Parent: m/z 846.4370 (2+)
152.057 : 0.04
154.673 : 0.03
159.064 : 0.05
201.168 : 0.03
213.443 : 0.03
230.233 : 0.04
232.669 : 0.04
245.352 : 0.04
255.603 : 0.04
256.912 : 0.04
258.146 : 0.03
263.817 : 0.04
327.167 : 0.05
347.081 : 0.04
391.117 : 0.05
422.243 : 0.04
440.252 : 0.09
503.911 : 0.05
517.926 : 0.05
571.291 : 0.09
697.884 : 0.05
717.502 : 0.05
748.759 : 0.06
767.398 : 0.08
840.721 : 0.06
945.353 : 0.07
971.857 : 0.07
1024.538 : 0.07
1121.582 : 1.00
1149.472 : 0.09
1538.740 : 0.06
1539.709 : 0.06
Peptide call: LPTQMPPPPIETNEK [about even, 60%]
Neutral mass: 1690.859 Da
Peak annotations: y10 = 1121.582, b5 = 571.291, b4 = 440.252, y9 = 1024.538, internal-PTQ = 327.167, b4-H2O = 422.243, y2-H2O = 258.146

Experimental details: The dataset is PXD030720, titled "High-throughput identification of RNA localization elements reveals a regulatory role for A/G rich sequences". Sample source (organism): Mus musculus. Experimental condition: material: RNA pull-down eluate from differentiated neuronal cell lysate; extract: desthiobiotinylated RNA affinity purification. The peptides result from digestion with trypsin. The mass spectrometer used for acquisition was Q Exactive HF. Multiply charged fragments may be listed at their singly charged m/z, since the data were charge-deconvoluted.